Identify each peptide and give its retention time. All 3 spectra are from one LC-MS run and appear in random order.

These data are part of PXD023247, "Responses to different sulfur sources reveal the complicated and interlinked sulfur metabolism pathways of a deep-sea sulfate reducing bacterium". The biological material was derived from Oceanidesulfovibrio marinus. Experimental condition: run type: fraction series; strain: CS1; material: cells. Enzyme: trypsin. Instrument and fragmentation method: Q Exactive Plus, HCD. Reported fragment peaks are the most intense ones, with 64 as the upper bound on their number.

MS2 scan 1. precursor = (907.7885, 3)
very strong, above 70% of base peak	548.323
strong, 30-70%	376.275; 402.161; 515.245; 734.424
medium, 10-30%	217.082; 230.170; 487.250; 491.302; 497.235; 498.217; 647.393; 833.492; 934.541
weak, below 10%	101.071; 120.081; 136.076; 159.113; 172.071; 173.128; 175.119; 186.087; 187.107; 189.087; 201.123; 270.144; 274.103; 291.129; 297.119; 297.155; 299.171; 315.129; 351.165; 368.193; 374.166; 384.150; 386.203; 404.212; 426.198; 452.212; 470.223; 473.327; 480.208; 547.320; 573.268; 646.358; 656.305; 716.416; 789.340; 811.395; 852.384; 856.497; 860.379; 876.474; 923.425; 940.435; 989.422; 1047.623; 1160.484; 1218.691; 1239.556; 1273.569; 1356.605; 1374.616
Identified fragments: Imm-Q 101.071 | Imm-F 120.081 | internal-VS-CO 159.113 | internal-GN 172.071 | internal-TV-CO 173.128 | internal-GQ 186.087 | internal-VS 187.107 | a2 189.087 | internal-TV 201.123 | b2 217.082 | tag ion 230.170 | b3 274.103 | internal-EGQ-H2O 297.119 | internal-PAQ 297.155 | internal-GQI 299.171 | internal-EGQ 315.129 | a4 374.166 | y1 376.275 | b4-H2O 384.150 | internal-GNLT 386.203 | b4 402.161 | internal-PAQE 426.198 | a5 487.250 | y2 491.302 | b5-H2O 497.235 | b5-NH3 498.217 | b5 515.245 | y3 548.323 | internal-PAQEF 573.268 | y4 647.393 | y5-H2O 716.416 | y5 734.424 | b8 811.395 | y6 833.492 | y7 934.541 | b9 940.435 | y8 1047.623 | y10 1218.691 | b13-H2O 1356.605 | b13 1374.616
Interpretation: SEGQIPAQEFTDAEGNLTVSVGDK(tmt) [confident, 99%]
tR = 41.1 min

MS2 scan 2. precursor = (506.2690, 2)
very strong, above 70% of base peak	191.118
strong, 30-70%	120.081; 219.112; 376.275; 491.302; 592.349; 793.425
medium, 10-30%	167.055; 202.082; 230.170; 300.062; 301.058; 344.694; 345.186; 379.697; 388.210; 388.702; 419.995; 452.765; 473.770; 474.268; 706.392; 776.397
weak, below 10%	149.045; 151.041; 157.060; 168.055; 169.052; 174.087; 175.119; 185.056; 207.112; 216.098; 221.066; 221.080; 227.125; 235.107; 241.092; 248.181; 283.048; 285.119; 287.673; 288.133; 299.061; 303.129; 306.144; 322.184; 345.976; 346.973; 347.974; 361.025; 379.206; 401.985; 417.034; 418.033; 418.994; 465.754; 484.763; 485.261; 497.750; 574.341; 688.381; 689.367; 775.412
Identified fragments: Imm-F 120.081 | internal-SN-CO 174.087 | a2 191.118 | internal-SN 202.082 | internal-FS-CO 207.112 | internal-NT 216.098 | b2 219.112 | tag ion 230.170 | internal-FS 235.107 | internal-SNT-H2O 285.119 | b3-H2O 288.133 | internal-SNT 303.129 | b3 306.144 | y4-H2O++ 344.694 | y4-NH3++ 345.186 | y1 376.275 | y5-H2O++ 388.210 | y5-NH3++ 388.702 | y2 491.302 | precursor-NH3++ 497.750 | y3-H2O 574.341 | y3 592.349 | y4-H2O 688.381 | y4-NH3 689.367 | y4 706.392 | y5-H2O 775.412 | y5-NH3 776.397 | y5 793.425
Interpretation: AFSNTDK(tmt) [confident, 98%]
tR = 9.6 min

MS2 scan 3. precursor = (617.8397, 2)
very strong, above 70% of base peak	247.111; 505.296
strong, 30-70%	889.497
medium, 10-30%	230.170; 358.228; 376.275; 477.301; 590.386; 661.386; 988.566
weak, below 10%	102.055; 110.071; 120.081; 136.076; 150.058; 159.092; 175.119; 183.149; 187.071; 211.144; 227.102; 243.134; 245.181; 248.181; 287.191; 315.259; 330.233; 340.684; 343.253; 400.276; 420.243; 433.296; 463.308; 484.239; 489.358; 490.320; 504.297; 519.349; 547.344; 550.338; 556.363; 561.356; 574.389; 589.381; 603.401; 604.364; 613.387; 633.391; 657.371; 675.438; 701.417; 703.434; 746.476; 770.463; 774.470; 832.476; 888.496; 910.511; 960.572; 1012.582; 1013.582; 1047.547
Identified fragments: Imm-E 102.055 | Imm-F 120.081 | y1 150.058 | tag ion 230.170 | y2 247.111 | a1 315.259 | b1 343.253 | b2 490.320 | b3 604.364 | a4 675.438 | b4 703.434 | b5 832.476 | b6 889.497 | a7 960.572 | b7 988.566
Interpretation: (tmt)-LFNVEGVPM [confident, 99%]
tR = 55.9 min